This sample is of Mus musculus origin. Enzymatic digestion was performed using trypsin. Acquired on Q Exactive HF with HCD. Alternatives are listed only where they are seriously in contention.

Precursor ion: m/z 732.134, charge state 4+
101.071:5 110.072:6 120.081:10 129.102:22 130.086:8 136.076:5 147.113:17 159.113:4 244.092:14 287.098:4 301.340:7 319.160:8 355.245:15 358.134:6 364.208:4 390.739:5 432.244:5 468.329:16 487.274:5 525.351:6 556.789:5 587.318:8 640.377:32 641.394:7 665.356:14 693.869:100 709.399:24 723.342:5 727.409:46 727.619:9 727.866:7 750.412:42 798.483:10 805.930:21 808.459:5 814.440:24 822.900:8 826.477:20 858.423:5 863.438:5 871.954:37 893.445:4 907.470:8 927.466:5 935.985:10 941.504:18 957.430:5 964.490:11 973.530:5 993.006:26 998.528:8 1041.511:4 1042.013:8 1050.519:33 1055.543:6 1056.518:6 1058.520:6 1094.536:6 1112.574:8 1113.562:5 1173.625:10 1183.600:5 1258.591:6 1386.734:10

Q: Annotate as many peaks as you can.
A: {"y14^2": 693.869, "b7": 727.409, "y15^2": 750.412, "y17^2": 871.954, "y22^2": 1050.519, "b6": 640.377, "y21^2": 993.006, "y16^2": 814.440, "b7-H2O": 709.399, "y1-H2O": 129.102, "y16-NH3^2": 805.930, "b8": 826.477, "b9": 941.504, "y1": 147.113, "b4": 468.329, "b3": 355.245, "internal DQ": 244.092, "y13^2": 665.356, "y20^2": 964.490, "y19^2": 935.985, "y14": 1386.734, "b2-NH3^2": 120.081, "y11": 1173.625, "a8": 798.483, "y1-NH3": 130.086, "y11^2": 587.318, "y3": 319.160, "b12": 1112.574, "y18^2": 907.470, "b10": 998.528, "y22-NH3^2": 1042.013, "b5": 525.351, "b11": 1055.543, "b12^2": 556.789, "y4": 432.244, "y17-NH3^2": 863.438, "immonium Q": 101.071, "y19-NH3^2": 927.466, "b13": 1183.600, "y9^2": 487.274, "internal DGGG": 287.098, "y22-H2O^2": 1041.511, "b7^2": 364.208}

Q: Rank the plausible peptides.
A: RVVLGDSVDGGGADQLGGVAEVRGTQLGDK
Confidence: firm
Other possibilities: none

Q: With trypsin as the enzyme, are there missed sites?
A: 2: after R1 and R23.

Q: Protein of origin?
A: Guided entry of tail-anchored proteins factor CAMLG (Camlg, P49070), residues 82 to 111.

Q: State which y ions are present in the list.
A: y1, y3, y4, y9, y11, y13, y14, y15, y16, y17, y18, y19, y20, y21 and y22.

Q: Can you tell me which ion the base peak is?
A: You are looking at y14^2 at m/z 693.869, which corresponds to the last 14 residues (GGVAEVRGTQLGDK), charge 2+.